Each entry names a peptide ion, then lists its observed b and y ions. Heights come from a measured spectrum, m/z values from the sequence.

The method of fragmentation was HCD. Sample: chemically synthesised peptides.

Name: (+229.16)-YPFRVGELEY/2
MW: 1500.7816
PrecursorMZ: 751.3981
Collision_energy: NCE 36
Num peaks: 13
182.081 8 y1
311.124 2 y2
393.234 42 b1
475.276 2 b6++
539.798 23 b7++
596.340 6 b8++
637.355 9 b3
660.861 19 b9++
865.441 3 y7
1012.510 3 y8
1078.588 7 b7
1109.563 100 y9
1320.715 2 b9

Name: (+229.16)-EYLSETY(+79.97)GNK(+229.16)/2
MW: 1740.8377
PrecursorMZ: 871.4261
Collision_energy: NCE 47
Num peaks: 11
359.213 100 b1
376.276 24 y1
490.319 7 y2
522.276 47 b2
547.340 10 y3
635.360 15 b3
722.392 10 b4
790.370 2 y4
851.435 6 b5
891.417 2 y5
952.482 2 b6

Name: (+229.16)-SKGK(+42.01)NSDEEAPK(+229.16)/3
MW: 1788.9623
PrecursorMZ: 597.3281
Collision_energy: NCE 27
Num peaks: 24
237.168 17 y2++
272.686 3 y3++
336.716 2 b4++
376.276 30 y1
393.737 5 b5++
437.253 5 b6++
445.297 7 b2
473.328 100 y2
494.767 12 b7++
544.366 29 y3
559.288 11 b8++
559.780 7 y8++
623.809 19 b9++
659.328 23 b10++
672.424 8 b4
673.408 18 y4
786.467 5 b5
802.451 7 y5
873.499 2 b6
917.478 5 y6
988.526 3 b7
1004.510 2 y7
1118.553 1 y8
1317.648 2 b10

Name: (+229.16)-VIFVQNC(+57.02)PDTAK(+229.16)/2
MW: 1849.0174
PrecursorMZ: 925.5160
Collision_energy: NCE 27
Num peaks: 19
329.239 98 b1
376.276 57 y1
442.323 100 b2
447.313 25 y2
548.361 99 y3
589.391 80 b3
688.460 75 b4
760.440 84 y5
816.518 45 b5
920.471 39 y6
930.561 29 b6
1034.514 42 y7
1090.592 33 b7
1162.572 49 y8
1261.641 27 y9
1302.671 42 b9
1408.709 36 y10
1474.756 7 b11
1521.793 24 y11

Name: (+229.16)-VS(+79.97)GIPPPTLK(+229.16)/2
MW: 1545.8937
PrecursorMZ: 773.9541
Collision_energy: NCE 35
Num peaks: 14
329.239 14 b1
376.276 18 y1
392.760 8 y5++
441.287 11 y6++
489.360 7 y2
496.237 5 b2
553.258 6 b3
590.407 3 y3
666.343 32 b4
687.460 19 y4
784.513 33 y5
881.566 100 y6
994.650 1 y7
1051.671 3 y8

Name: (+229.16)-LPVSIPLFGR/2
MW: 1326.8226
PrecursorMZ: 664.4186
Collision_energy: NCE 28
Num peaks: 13
175.119 3 y1
343.254 100 b1
440.307 1 b2
493.295 2 y9++
539.375 2 b3
589.346 6 y5
626.407 3 b4
702.430 1 y6
739.492 8 b5
789.462 2 y7
949.628 2 b7
985.583 54 y9
1153.718 1 b9

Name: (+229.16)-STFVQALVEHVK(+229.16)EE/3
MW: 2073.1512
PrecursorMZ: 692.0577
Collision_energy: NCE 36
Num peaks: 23
317.202 4 b1
418.250 11 b2
435.748 48 y5++
500.269 10 y6++
549.803 10 y7++
565.318 58 b3
606.345 5 y8++
634.361 100 y3
641.864 4 y9++
664.387 59 b4
671.372 27 b10++
720.906 12 b11++
733.429 73 y4
792.445 42 b5
863.482 87 b6
870.488 57 y5
976.567 37 b7
999.531 40 y6
1075.635 15 b8
1098.599 24 y7
1204.677 23 b9
1211.683 5 y8
1282.720 5 y9

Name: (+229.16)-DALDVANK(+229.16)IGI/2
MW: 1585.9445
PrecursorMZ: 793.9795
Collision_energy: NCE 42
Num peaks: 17
345.197 71 b1
416.234 44 b2
472.311 5 y7++
529.318 19 b3
643.379 21 b8++
644.345 100 b4
659.465 8 y4
699.922 4 b9++
728.432 3 b10++
743.414 24 b5
773.508 8 y5
814.451 16 b6
844.545 8 y6
928.494 12 b7
943.614 7 y7
1058.641 4 y8
1171.725 2 y9

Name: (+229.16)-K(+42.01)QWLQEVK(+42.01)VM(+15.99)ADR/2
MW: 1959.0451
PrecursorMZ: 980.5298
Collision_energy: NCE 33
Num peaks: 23
175.119 82 y1
290.146 5 y2
361.183 8 y3
400.276 100 b1
508.218 6 y4
528.334 66 b2
542.803 10 b6++
607.287 5 y5
677.390 4 b8++
714.414 41 b3
777.392 7 y6
827.498 46 b4
876.461 8 y7
955.556 27 b5
1005.503 9 y8
1084.599 32 b6
1133.562 11 y9
1183.667 35 b7
1246.646 11 y10
1353.773 23 b8
1432.725 5 y11
1452.841 13 b9
1560.784 7 y12

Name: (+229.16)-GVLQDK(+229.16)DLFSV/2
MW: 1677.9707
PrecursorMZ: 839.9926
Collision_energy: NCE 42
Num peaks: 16
205.118 4 y2
287.192 42 b1
386.260 52 b2
499.344 28 b3
550.347 5 b6++
607.861 100 b7++
627.403 17 b4
664.403 11 b8++
737.937 8 b9++
742.430 39 b5
781.453 2 b10++
937.556 10 y6
1052.583 3 y7
1180.641 2 y8
1214.714 2 b7
1293.725 3 y9